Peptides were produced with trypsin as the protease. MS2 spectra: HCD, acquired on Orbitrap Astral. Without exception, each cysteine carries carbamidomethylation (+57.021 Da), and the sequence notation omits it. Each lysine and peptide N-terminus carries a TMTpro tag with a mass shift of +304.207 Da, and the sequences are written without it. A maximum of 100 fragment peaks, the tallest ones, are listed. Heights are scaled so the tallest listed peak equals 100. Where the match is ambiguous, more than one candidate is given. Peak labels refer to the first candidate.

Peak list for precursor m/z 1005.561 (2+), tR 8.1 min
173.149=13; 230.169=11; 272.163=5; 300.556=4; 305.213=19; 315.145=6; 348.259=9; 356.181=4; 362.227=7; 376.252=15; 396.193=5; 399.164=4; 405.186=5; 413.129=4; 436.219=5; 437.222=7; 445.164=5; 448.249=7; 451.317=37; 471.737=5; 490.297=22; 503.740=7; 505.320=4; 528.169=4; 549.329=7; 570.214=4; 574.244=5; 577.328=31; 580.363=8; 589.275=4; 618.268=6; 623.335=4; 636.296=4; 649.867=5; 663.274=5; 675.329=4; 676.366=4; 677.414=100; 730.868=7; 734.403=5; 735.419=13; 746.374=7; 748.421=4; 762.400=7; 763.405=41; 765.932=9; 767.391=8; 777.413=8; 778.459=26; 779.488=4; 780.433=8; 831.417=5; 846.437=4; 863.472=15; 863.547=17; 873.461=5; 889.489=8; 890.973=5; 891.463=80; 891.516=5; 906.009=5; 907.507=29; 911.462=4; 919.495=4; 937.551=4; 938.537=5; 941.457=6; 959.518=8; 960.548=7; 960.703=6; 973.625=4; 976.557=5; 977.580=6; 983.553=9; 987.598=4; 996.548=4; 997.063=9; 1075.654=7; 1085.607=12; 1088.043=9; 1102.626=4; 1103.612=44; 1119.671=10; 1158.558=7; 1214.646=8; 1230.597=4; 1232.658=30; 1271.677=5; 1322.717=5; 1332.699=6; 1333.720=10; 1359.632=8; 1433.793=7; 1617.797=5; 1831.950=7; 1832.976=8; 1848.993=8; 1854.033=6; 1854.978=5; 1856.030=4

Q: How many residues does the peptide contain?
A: 12 residues long.

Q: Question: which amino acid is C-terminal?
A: Residue: lysine (K).

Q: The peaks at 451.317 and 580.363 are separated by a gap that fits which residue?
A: It works out to 129.046, which fits glutamate (E) (residue mass 129.043).

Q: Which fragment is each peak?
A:
y1 451.317
y2 580.363
y3 677.414
y4 778.459
y5 907.507
y7 1119.671
y9 1433.793
b1 376.252
b2 490.297
b3 577.328
b4 763.405
b5 891.463
b7 1103.612
b8 1232.658
b9 1333.720
y5-H2O 889.489
y7-NH3 1102.626
b4-NH3 746.374
b5-H2O 873.461
b7-H2O 1085.607
b8-H2O 1214.646
a1 348.259
a3 549.329
a5 863.472
parent-H2O++ 996.548
parent-NH3++ 997.063
int. WQ 315.145
cleaved tag 305.213

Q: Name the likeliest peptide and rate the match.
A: ANSWQLVETPEK
Estimated confidence: near certain